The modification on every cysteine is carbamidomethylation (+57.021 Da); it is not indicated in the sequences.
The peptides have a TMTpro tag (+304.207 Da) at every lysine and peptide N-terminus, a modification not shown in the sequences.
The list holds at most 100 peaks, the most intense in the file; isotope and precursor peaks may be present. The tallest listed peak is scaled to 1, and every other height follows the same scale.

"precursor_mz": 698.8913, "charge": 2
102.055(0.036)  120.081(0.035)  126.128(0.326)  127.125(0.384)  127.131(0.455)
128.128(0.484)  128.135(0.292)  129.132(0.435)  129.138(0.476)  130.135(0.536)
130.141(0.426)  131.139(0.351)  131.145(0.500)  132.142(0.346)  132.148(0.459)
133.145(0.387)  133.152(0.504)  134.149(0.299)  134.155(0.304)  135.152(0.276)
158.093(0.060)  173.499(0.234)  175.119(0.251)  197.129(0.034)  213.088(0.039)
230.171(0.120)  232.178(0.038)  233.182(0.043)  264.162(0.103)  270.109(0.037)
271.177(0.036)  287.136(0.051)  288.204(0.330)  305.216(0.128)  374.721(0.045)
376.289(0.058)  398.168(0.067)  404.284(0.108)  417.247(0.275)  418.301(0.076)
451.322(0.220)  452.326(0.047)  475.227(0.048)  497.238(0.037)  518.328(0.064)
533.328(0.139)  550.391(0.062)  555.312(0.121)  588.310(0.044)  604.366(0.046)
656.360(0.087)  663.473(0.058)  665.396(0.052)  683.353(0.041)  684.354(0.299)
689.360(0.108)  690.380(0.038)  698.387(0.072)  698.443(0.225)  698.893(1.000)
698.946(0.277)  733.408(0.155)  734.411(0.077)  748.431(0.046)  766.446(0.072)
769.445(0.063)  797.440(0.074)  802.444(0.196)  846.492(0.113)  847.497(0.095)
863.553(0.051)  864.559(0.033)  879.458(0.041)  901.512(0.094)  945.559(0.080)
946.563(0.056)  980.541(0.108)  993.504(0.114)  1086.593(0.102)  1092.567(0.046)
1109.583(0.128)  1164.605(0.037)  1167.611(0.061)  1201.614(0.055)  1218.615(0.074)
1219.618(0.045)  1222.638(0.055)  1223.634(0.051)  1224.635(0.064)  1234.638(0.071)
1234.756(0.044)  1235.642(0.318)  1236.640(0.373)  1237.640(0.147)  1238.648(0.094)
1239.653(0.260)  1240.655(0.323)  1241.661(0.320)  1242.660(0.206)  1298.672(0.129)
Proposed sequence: VNFTVDQ[+0.9840]IR (99%)
PTMs: deamidation on Q7; Formula: C56[13C]7H102N14[15N]2O19; Calculated monoisotopic mass: 1395.7683 Da; Explained intensity: 60%; Backbone bonds with an ion: 7 of 8; From protein: Elongation factor 2 (Eef2, P58252); Protein positions: 2-10; Neutral mass: 1395.768 Da
Fragment assignments: [(698.893, "prec^2"), (130.135, "reporter ion"), (133.152, "reporter ion"), (131.145, "reporter ion"), (128.128, "reporter ion"), (129.138, "reporter ion"), (132.148, "reporter ion"), (127.131, "reporter ion"), (129.132, "reporter ion"), (130.141, "reporter ion"), (133.145, "reporter ion"), (127.125, "reporter ion"), (131.139, "reporter ion"), (132.142, "reporter ion"), (288.204, "y2"), (126.128, "reporter ion"), (134.155, "reporter ion"), (134.149, "reporter ion"), (128.135, "reporter ion"), (135.152, "reporter ion"), (417.247, "y3"), (175.119, "y1"), (305.216, "whole tag"), (1109.583, "b7"), (993.504, "y8"), (980.541, "b6"), (404.284, "b1"), (766.446, "b4"), (518.328, "b2"), (158.093, "y1-NH3"), (376.289, "a1"), (665.396, "b3"), (748.431, "b4-H2O"), (1092.567, "b7-NH3"), (879.458, "y7"), (690.380, "prec-NH3^2"), (271.177, "y2-NH3"), (120.081, "Imm-F")]

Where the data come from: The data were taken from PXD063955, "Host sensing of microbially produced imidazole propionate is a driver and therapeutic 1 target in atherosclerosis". The sample was prepared from Mus musculus. The digestion used trypsin. Run on Orbitrap Fusion, fragmented with HCD.